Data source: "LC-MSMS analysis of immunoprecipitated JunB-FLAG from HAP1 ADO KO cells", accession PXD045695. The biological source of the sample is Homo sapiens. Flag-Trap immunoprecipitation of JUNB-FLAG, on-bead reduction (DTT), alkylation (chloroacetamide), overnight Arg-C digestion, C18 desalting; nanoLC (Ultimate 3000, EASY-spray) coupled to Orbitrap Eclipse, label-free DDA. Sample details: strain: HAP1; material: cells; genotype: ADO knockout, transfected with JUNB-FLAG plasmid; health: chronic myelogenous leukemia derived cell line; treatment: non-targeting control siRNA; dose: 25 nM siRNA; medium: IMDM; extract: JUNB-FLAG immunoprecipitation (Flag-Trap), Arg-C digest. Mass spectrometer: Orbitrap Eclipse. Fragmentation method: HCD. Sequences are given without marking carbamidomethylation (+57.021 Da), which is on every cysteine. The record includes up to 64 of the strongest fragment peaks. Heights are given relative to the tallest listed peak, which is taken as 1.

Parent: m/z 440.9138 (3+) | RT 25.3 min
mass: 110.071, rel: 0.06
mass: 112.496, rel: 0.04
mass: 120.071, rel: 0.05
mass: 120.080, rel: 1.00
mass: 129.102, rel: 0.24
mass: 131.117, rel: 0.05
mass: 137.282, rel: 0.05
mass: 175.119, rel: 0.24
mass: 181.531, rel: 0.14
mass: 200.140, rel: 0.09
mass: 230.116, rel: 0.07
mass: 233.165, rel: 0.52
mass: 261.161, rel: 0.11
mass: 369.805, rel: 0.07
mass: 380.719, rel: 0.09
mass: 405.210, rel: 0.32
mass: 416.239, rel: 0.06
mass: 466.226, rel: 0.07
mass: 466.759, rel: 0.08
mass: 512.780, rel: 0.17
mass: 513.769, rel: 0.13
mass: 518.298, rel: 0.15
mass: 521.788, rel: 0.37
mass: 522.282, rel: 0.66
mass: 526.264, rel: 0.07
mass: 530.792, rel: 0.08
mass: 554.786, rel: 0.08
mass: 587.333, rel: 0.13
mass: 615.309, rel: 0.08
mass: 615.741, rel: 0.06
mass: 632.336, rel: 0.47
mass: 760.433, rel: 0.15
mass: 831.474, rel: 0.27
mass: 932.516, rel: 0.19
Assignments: y1 +R (175.12) | y3 +TE (405.21) | y4 +I (518.30) | y5 +N (632.34) | y6 +K (760.43) | y6(2+) (380.72) | y7 +A (831.47) | y7(2+) (416.24) | y8 +T (932.52) | y8(2+) (466.76) | y9(2+) +Q (530.79) | y10(2+) +L (587.33) | b2 +FL (261.16) | y5-NH3 (615.31) | y9-H2O(2+) (521.79) | y9-NH3(2+) (522.28) | a2 (233.17) | internal AK (200.14) | internal QT (230.12) | imm F (120.08)
Putative peptide: FLQTAKNITER, probability 99%
Modifications: none
Error: -0.1 ppm
Explained intensity: 80%
Cleavages seen: 9 of 10
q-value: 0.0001
From protein: E3 ubiquitin-protein ligase Midline-1 (MID1, O15344)
Position in protein: 328-338
Residues whose order the peaks leave open: T9-E10